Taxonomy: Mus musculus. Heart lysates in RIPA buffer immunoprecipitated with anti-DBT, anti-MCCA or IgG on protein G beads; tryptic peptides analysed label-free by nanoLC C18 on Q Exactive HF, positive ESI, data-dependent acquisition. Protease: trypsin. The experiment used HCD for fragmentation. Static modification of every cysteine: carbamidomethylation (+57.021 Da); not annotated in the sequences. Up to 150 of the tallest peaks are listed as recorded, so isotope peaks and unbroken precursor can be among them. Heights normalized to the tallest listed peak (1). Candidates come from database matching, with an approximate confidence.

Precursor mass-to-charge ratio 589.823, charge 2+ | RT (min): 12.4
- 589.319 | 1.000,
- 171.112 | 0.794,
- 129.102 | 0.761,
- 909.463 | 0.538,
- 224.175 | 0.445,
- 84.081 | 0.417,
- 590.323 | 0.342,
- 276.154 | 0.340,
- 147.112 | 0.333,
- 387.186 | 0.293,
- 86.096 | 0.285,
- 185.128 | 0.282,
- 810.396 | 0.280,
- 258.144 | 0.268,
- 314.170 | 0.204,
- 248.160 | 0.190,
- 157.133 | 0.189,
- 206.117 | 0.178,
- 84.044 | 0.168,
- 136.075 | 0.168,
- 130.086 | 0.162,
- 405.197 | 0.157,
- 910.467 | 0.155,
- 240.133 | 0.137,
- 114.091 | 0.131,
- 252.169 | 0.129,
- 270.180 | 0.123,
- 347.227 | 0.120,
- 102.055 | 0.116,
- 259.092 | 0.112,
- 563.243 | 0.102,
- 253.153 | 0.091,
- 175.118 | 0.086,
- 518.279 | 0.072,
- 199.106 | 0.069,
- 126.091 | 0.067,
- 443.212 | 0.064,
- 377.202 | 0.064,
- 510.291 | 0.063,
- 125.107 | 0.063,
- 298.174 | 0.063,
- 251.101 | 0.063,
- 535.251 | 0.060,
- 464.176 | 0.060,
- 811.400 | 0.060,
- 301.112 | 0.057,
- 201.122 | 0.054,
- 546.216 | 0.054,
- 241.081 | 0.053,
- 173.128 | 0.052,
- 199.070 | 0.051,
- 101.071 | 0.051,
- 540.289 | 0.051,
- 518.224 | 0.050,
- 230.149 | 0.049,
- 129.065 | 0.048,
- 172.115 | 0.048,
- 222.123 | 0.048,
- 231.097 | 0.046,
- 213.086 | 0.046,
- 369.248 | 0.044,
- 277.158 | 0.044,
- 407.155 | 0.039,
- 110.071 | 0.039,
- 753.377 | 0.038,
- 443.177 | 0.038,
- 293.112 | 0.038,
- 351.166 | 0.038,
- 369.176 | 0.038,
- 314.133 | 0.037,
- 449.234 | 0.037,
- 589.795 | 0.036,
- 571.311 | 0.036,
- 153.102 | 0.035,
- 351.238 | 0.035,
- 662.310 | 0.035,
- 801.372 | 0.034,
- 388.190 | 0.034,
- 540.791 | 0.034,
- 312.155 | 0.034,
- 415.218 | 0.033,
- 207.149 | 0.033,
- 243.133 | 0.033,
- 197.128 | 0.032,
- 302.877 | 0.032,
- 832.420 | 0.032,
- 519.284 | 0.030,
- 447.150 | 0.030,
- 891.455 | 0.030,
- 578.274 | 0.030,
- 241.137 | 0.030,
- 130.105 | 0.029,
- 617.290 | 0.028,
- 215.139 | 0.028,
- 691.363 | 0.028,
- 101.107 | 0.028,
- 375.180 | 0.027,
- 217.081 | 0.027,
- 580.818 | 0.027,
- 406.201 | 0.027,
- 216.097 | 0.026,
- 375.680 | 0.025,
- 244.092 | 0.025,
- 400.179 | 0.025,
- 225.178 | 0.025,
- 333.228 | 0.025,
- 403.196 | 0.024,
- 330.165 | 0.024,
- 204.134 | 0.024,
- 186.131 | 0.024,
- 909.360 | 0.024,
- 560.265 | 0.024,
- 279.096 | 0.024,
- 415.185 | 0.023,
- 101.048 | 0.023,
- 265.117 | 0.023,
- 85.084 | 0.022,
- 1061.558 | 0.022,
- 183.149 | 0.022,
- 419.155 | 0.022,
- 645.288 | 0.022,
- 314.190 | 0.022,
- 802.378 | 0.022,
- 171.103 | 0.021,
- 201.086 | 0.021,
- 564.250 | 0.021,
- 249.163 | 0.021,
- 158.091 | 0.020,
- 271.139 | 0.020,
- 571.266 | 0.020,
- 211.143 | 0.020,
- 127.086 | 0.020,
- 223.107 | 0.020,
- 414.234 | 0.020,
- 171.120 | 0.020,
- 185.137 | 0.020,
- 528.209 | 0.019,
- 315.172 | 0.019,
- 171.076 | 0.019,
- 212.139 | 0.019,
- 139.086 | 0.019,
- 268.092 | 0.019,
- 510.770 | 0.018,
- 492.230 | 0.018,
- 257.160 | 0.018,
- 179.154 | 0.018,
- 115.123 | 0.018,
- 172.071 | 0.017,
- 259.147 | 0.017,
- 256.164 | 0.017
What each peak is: 84.044 (imm(E-H2O)), 84.081 (imm(K-NH3)), 85.084 (imm(K-NH3)+i), 101.107 (imm(K)), 102.055 (imm(E)), 114.091 (a1), 129.102 (y1-H2O), 130.086 (y1-NH3), 130.105 (y1-H2O+i), 136.075 (imm(Y)), 147.112 (y1), 230.149 (y2-H2O), 248.160 (y2), 249.163 (y2+i), 252.169 (b2-H2O), 253.153 (b2-NH3), 270.180 (b2), 271.139 (internal VGN), 301.112 (internal GNE), 347.227 (y3), 351.238 (b3-H2O), 369.248 (b3), 400.179 (internal VGNE), 407.155 (internal NEY), 464.176 (internal GNEY), 510.291 (y4), 510.770 (y9-NH3²⁺), 580.818 (p-H2O²⁺), 753.377 (y6), 810.396 (y7), 811.400 (y7+i), 832.420 (b7), 891.455 (y8-H2O), 909.463 (y8), 910.467 (y8+i)
Sequence: [Acetyl]-VKVGNEYVTK (confidence 0.70) or VK[Acetyl]VGNEYVTK (confidence 0.10) or anything else (confidence 0.20)
The peaks do not settle the modification site.
Observed mass: 1177.631 Da